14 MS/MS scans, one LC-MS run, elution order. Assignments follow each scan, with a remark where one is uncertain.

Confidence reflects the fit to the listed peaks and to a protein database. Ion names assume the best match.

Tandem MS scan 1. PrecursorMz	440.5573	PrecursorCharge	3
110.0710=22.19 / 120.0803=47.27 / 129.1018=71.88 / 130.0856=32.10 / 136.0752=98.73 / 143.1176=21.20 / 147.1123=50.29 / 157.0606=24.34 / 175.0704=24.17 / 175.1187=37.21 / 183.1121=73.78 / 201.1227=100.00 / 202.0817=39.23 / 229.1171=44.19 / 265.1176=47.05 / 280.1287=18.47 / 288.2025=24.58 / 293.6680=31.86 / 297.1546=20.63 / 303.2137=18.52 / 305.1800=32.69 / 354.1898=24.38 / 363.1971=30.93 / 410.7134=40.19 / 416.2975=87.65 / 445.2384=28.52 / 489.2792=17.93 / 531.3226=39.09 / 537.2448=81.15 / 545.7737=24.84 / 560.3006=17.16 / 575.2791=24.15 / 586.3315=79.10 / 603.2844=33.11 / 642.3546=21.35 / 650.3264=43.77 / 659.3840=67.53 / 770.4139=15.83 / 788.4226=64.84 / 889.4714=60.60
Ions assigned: 147.1123 (y1 +K) | 303.2137 (y2 +R) | 416.2975 (y3 +I) | 531.3226 (y4 +D) | 659.3840 (y5 +Q) | 788.4226 (y6 +E) | 889.4714 (y7 +T) | 445.2384 (y7^2) | 545.7737 (y9^2 +SN) | 603.2844 (y10^2 +D) | 229.1171 (b2 +LD) | 129.1018 (y1-H2O) | 130.0856 (y1-NH3) | 642.3546 (y5-NH3) | 770.4139 (y6-H2O) | 201.1227 (a2) | 202.0817 (internal-SN)
Peptide matches:
  LDSNTEQDIRK at M+1 (very high)

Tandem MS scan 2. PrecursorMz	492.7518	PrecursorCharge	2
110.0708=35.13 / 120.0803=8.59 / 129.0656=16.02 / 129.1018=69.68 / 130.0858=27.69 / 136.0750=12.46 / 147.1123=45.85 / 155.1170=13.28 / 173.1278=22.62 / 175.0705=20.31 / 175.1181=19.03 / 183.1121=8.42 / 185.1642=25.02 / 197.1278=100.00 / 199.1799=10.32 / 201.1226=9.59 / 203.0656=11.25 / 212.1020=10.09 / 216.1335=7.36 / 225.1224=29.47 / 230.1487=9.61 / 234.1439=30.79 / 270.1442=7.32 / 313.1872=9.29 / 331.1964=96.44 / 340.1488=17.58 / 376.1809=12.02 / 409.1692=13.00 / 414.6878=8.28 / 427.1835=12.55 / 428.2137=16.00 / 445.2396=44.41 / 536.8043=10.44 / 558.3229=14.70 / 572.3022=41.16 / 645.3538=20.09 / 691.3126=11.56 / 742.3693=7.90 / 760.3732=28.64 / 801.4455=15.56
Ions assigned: 147.1123 (y1 +K) | 234.1439 (y2 +S) | 331.1964 (y3 +P) | 445.2396 (y4 +N) | 558.3229 (y5 +I) | 645.3538 (y6 +S) | 225.1224 (b2 +(pyro)-EI) | 340.1488 (b3 +D) | 427.1835 (b4 +S) | 129.1018 (y1-H2O) | 130.0858 (y1-NH3) | 216.1335 (y2-H2O) | 313.1872 (y3-H2O) | 428.2137 (y4-NH3) | 742.3693 (y7-H2O) | 409.1692 (b4-H2O) | 197.1278 (a2) | 173.1278 (internal-SI-CO) | 175.0705 (internal-DS-CO) | 183.1121 (internal-SI-H2O) | 201.1226 (internal-SI) | 203.0656 (internal-DS) | 212.1020 (internal-NP)
Peptide matches:
  (pyro)-EIDSINPSK (moderate)

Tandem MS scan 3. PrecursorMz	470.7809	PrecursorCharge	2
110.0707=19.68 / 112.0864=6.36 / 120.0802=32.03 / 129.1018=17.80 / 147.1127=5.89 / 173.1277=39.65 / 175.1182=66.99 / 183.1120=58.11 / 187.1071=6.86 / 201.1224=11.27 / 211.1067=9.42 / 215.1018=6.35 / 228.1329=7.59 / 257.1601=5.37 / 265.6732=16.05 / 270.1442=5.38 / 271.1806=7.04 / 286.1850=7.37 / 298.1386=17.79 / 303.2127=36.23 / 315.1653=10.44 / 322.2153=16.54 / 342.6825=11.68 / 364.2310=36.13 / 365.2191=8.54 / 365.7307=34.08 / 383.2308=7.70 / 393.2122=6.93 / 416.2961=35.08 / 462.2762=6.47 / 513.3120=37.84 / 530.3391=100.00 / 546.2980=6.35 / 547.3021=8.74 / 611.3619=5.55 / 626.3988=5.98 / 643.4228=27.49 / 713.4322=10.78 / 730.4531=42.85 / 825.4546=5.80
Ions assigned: 175.1182 (y1 +R) | 303.2127 (y2 +K) | 416.2961 (y3 +I) | 530.3391 (y4 +N) | 265.6732 (y4^2) | 643.4228 (y5 +L) | 322.2153 (y5^2) | 730.4531 (y6 +S) | 365.7307 (y6^2) | 211.1067 (b2 +(pyro)-EV) | 298.1386 (b3 +S) | 286.1850 (y2-NH3) | 513.3120 (y4-NH3) | 257.1601 (y4-NH3^2) | 626.3988 (y5-NH3) | 713.4322 (y6-NH3) | 393.2122 (b4-H2O) | 183.1120 (a2) | 270.1442 (a3) | 173.1277 (internal-SL-CO) | 187.1071 (internal-VS) | 201.1224 (internal-SL) | 228.1329 (internal-LN) | 315.1653 (internal-SLN) | 112.0864 (Imm-R-NH3)
Peptide matches:
  (pyro)-EVSLNIKR (moderate)

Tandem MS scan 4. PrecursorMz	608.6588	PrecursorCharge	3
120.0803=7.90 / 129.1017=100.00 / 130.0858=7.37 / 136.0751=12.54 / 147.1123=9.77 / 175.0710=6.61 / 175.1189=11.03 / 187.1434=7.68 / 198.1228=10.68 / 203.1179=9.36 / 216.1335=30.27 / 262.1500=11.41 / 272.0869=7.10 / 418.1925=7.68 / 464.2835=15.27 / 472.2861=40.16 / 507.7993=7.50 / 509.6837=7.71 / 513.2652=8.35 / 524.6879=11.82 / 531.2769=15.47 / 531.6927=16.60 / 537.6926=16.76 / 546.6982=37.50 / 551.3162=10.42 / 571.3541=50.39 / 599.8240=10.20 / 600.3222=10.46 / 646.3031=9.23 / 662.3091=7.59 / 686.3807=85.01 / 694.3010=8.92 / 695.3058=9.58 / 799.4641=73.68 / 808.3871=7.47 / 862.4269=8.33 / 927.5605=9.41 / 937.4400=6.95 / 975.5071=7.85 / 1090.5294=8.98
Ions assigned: 175.1189 (y1 +R) | 262.1500 (y2 +S) | 472.2861 (y4 +PL) | 571.3541 (y5 +V) | 686.3807 (y6 +D) | 799.4641 (y7 +I) | 927.5605 (y8 +K) | 464.2835 (y8^2) | 507.7993 (y9^2 +S) | 551.3162 (y10^2 +S) | 808.3871 (b7) | 599.8240 (y11-H2O^2) | 175.0710 (internal-SS) | 198.1228 (internal-SK-H2O) | 216.1335 (internal-SK) | 418.1925 (internal-KDSS) | 136.0751 (Imm-Y) | 600.3222 (y11-H2O^2 iso1)
Peptide matches:
  NSYLKDSSKIDVPLSR at M+2 (high)
  N(deam)SYLKDSSKIDVPLSR at M+1 (very low)
Either deamidation, or the instrument picked a heavier isotope.

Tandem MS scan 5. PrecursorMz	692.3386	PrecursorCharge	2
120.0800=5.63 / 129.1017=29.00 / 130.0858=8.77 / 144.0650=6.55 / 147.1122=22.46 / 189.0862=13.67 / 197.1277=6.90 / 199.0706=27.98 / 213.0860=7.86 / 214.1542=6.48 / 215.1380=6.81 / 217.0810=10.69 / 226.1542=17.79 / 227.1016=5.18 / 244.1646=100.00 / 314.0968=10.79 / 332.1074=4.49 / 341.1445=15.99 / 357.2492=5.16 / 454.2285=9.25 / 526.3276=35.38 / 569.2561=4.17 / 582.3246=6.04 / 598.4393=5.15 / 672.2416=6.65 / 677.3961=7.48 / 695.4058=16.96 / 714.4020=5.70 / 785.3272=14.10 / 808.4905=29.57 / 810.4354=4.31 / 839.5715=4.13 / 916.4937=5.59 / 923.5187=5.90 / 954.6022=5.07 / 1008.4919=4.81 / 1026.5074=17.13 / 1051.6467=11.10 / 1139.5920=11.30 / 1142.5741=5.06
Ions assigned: 147.1122 (y1 +K) | 129.1017 (y1-H2O) | 130.0858 (y1-NH3) | 214.1542 (a2) | 120.0800 (Imm-F)
Peptide matches:
  QINQNETNFFK at M+1 (low)

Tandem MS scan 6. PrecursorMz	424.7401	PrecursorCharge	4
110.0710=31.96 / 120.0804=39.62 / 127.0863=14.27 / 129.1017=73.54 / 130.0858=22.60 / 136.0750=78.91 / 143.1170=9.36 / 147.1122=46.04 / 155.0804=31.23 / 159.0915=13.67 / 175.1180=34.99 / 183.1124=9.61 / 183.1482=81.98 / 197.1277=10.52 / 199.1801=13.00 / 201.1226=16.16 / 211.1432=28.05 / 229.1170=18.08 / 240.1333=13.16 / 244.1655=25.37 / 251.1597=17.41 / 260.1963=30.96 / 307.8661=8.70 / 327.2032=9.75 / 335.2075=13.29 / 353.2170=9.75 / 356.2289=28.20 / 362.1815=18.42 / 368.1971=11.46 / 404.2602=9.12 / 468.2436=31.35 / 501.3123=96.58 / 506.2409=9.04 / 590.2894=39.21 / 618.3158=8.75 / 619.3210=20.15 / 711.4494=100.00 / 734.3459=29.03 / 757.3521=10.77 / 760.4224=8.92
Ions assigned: 175.1180 (y1 +R) | 404.2602 (y3 +TK) | 501.3123 (y4 +P) | 251.1597 (y4^2) | 711.4494 (y6 +PL) | 356.2289 (y6^2) | 307.8661 (y8^3 +PI) | 240.1333 (b2 +(pyro)-EK) | 353.2170 (b3 +I) | 468.2436 (b4 +D) | 335.2075 (b3-H2O) | 757.3521 (b7-H2O) | 127.0863 (internal-GP-CO) | 155.0804 (internal-GP) | 183.1482 (internal-PI-CO) | 201.1226 (internal-ID-CO) | 211.1432 (internal-PI) | 229.1170 (internal-ID) | 327.2032 (internal-PTK) | 136.0750 (Imm-Y)
Peptide matches:
  (pyro)-EKIDYSGPIPLPTKR (low)

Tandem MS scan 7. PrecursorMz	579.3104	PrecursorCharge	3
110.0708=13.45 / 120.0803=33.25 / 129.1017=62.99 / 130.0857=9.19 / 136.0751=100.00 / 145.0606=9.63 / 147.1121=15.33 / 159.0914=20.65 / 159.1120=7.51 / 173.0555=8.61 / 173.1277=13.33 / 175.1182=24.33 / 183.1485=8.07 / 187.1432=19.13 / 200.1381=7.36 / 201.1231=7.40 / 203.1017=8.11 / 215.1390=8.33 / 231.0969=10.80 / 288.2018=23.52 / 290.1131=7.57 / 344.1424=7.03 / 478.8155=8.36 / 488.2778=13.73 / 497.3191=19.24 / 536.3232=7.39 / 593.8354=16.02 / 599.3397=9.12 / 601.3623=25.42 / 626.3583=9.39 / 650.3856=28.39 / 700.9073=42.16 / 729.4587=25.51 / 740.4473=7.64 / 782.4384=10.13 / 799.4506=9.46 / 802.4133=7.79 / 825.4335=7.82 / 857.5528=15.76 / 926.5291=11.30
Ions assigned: 175.1182 (y1 +R) | 288.2018 (y2 +I) | 488.2778 (y4 +AE) | 601.3623 (y5 +L) | 729.4587 (y6 +K) | 857.5528 (y7 +K) | 478.8155 (y8^2 +V) | 536.3232 (y9^2 +D) | 593.8354 (y10^2 +D) | 650.3856 (y11^2 +L) | 700.9073 (y12^2 +T) | 782.4384 (y13^2 +Y) | 173.0555 (b2 +N(deam)G) | 145.0606 (a2) | 187.1432 (internal-TL-CO) | 215.1390 (internal-TL) | 344.1424 (internal-LDD) | 136.0751 (Imm-Y)
Peptide matches:
  N(deam)GYTLDDVKKLAEIR (high)

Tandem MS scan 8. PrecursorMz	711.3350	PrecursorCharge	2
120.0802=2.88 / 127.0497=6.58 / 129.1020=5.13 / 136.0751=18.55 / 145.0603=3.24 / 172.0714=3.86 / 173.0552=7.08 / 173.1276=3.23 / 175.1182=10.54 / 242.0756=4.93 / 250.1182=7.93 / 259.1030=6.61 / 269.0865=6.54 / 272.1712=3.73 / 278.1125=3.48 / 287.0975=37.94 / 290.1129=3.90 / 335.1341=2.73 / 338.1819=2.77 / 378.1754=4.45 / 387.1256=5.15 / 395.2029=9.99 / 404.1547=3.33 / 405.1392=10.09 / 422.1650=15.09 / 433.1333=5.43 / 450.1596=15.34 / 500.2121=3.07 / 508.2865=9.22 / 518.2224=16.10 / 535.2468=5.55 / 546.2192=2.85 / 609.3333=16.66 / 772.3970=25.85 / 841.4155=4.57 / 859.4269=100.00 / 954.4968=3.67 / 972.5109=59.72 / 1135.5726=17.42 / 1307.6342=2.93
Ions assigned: 175.1182 (y1 +R) | 338.1819 (y2 +Y) | 395.2029 (y3 +G) | 508.2865 (y4 +L) | 609.3333 (y5 +T) | 772.3970 (y6 +Y) | 859.4269 (y7 +S) | 972.5109 (y8 +L) | 1135.5726 (y9 +Y) | 173.0552 (b2 +N(deam)G) | 287.0975 (b3 +N) | 450.1596 (b4 +Y) | 378.1754 (y3-NH3) | 841.4155 (y7-H2O) | 954.4968 (y8-H2O) | 269.0865 (b3-H2O) | 433.1333 (b4-NH3) | 546.2192 (b5-NH3) | 145.0603 (a2) | 259.1030 (a3) | 422.1650 (a4) | 172.0714 (internal-GN) | 250.1182 (internal-NY-CO) | 278.1125 (internal-NY) | 335.1341 (internal-GNY) | 136.0751 (Imm-Y)
Peptide matches:
  N(deam)GNYLSYTLGYR (moderate)
  NGN(deam)YLSYTLGYR (very low)
The fragments leave the site open.

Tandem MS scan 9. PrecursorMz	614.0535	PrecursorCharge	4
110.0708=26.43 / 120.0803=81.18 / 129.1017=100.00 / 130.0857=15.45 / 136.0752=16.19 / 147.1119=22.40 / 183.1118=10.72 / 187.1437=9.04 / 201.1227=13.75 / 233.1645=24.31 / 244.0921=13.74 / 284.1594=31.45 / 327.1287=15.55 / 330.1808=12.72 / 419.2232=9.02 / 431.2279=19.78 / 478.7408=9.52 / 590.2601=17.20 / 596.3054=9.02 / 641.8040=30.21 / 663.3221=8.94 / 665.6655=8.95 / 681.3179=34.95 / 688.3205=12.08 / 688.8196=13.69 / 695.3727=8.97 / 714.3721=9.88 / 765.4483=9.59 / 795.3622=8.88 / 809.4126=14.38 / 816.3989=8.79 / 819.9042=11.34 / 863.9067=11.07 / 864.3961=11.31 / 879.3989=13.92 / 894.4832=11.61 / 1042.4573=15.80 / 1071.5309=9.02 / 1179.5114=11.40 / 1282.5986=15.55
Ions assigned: 147.1119 (y1 +K) | 419.2232 (y4 +NSA) | 681.3179 (y6 +FD) | 809.4126 (y7 +K) | 478.7408 (y8^2 +F) | 1282.5986 (y11 +PND) | 641.8040 (y11^2) | 819.9042 (y14^2 +KEV) | 665.6655 (y17^3 +ENI) | 129.1017 (y1-H2O) | 130.0857 (y1-NH3) | 201.1227 (y2-NH3) | 284.1594 (a3) | 244.0921 (internal-EN) | 327.1287 (internal-PND) | 120.0803 (Imm-F)
Peptide matches:
  TN(-nh3)LFENIKEVPNDFKFDNSAK (very low)
  TNLFEN(-nh3)IKEVPNDFKFDNSAK (very low)
The fragments leave the site open.

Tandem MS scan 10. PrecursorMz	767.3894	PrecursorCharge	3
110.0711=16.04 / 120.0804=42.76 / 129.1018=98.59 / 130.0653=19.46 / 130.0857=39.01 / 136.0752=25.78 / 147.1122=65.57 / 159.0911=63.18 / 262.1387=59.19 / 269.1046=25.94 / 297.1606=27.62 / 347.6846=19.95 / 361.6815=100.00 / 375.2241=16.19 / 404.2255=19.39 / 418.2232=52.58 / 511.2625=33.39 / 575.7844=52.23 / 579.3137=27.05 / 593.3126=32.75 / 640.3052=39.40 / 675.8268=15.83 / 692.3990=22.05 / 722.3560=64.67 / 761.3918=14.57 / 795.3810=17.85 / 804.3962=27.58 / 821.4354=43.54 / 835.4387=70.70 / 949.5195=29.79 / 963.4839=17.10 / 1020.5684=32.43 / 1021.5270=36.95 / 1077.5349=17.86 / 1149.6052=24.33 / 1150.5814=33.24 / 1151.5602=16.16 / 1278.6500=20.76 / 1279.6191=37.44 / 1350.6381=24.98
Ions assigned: 147.1122 (y1 +K) | 262.1387 (y2 +D) | 375.2241 (y3 +L) | 579.3137 (y5 +GF) | 692.3990 (y6 +L) | 821.4354 (y7 +E) | 1020.5684 (y9 +AK) | 1149.6052 (y10 +E) | 1278.6500 (y11 +E) | 593.3126 (b5) | 297.1606 (b5^2) | 722.3560 (b6 +E) | 361.6815 (b6^2) | 835.4387 (b7 +L) | 418.2232 (b7^2) | 1021.5270 (b8 +W) | 511.2625 (b8^2) | 575.7844 (b9^2 +E) | 640.3052 (b10^2 +E) | 1350.6381 (b11 +A) | 675.8268 (b11^2) | 804.3962 (b13^2 +KE) | 129.1018 (y1-H2O) | 130.0857 (y1-NH3) | 795.3810 (b13-H2O^2) | 761.3918 (prec-NH3^3) | 110.0711 (Imm-H) | 120.0804 (Imm-F) | 159.0911 (Imm-W)
Peptide matches:
  IREGHELWEEAKELGFLDK at M+1 (high)

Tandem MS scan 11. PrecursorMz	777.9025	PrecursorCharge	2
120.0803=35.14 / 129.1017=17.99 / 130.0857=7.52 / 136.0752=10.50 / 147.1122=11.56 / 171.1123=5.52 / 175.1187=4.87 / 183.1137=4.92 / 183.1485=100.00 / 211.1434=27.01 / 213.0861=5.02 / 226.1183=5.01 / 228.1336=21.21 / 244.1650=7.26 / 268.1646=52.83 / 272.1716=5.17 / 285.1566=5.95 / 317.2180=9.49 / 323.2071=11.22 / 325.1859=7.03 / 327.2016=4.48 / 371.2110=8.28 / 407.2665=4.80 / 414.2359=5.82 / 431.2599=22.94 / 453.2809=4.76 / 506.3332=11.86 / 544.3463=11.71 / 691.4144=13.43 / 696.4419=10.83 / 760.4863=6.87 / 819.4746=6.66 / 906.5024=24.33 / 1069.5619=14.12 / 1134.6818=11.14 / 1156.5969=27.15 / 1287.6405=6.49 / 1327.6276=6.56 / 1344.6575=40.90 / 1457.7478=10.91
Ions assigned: 147.1122 (y1 +K) | 317.2180 (y3 +GL) | 431.2599 (y4 +N) | 544.3463 (y5 +I) | 691.4144 (y6 +F) | 819.4746 (y7 +Q) | 906.5024 (y8 +S) | 1069.5619 (y9 +Y) | 1156.5969 (y10 +S) | 1287.6405 (y11 +M) | 1344.6575 (y12 +G) | 1457.7478 (y13 +L) | 211.1434 (b2 +PL) | 268.1646 (b3 +G) | 129.1017 (y1-H2O) | 130.0857 (y1-NH3) | 414.2359 (y4-NH3) | 1327.6276 (y12-NH3) | 183.1485 (a2) | 171.1123 (internal-LG) | 228.1336 (internal-IN) | 285.1566 (internal-ING) | 120.0803 (Imm-F) | 136.0752 (Imm-Y)
Peptide matches:
  PLGMSYSQFINGLK (very high)

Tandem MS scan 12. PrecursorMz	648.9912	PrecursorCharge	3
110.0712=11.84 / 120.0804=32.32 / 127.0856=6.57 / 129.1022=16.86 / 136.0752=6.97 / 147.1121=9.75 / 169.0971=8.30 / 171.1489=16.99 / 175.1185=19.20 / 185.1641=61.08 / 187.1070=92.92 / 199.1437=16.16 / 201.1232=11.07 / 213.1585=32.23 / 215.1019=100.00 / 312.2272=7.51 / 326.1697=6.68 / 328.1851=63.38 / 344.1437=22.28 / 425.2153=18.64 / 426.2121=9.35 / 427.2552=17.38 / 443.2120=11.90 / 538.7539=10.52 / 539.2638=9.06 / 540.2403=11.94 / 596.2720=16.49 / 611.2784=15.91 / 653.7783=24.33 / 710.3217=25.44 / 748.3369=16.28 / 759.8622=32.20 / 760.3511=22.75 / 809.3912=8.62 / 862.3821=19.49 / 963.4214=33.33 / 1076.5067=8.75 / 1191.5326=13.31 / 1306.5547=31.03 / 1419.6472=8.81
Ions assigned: none made
Peptide matches: none found

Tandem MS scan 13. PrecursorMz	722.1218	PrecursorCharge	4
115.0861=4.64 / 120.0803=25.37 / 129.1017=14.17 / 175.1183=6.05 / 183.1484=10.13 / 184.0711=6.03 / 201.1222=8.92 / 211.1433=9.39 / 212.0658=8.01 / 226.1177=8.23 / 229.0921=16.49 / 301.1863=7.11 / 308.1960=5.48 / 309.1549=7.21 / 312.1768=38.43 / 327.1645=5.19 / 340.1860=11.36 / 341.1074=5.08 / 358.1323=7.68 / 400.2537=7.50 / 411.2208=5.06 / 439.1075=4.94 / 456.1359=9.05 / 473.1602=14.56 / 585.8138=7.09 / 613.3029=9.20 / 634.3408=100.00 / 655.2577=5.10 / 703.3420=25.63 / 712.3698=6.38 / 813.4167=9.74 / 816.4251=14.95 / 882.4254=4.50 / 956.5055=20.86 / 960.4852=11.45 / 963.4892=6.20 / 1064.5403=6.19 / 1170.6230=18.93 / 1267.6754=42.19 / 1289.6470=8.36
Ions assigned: 301.1863 (y3 +GPK) | 400.2537 (y4 +V) | 703.3420 (y7 +GMD) | 816.4251 (y8 +I) | 963.4892 (y9 +F) | 1064.5403 (y10 +T) | 1289.6470 (y12 +PQ) | 129.1017 (y1-H2O) | 120.0803 (Imm-F)
Peptide matches:
  NAKPIFNNENPLEIPQTFIGMDVGPK at M+2 (high)

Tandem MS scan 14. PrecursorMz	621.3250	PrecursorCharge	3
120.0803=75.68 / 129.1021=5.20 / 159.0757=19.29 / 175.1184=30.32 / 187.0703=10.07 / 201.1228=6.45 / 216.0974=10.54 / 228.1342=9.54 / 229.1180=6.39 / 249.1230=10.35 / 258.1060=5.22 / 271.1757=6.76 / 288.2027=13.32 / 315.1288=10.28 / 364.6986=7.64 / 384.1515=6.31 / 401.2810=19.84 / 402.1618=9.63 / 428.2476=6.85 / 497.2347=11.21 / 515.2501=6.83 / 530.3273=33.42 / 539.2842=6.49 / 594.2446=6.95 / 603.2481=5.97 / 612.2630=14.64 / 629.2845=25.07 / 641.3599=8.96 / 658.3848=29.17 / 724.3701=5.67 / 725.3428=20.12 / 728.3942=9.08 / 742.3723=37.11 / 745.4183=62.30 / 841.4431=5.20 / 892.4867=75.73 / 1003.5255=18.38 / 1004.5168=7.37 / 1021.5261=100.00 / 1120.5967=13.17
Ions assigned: 175.1184 (y1 +R) | 288.2027 (y2 +I) | 401.2810 (y3 +I) | 530.3273 (y4 +E) | 658.3848 (y5 +Q) | 745.4183 (y6 +S) | 892.4867 (y7 +F) | 1021.5261 (y8 +E) | 1120.5967 (y9 +V) | 187.0703 (b2 +N(deam)A) | 315.1288 (b3 +Q) | 402.1618 (b4 +S) | 515.2501 (b5 +L) | 629.2845 (b6 +N) | 742.3723 (b7 +L) | 841.4431 (b8 +V) | 271.1757 (y2-NH3) | 641.3599 (y5-NH3) | 728.3942 (y6-NH3) | 364.6986 (y6-NH3^2) | 1003.5255 (y8-H2O) | 384.1515 (b4-H2O) | 497.2347 (b5-H2O) | 612.2630 (b6-NH3) | 724.3701 (b7-H2O) | 725.3428 (b7-NH3) | 159.0757 (a2) | 201.1228 (internal-SL) | 216.0974 (internal-QS) | 228.1342 (internal-LN) | 229.1180 (internal-VE) | 258.1060 (internal-QE) | 428.2476 (internal-SLNL) | 120.0803 (Imm-F)
Peptide matches:
  N(deam)AQSLNLVEFSQEIIR (very high)

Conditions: The digestion used trypsin. Measured on Orbitrap Exploris 480 (HCD).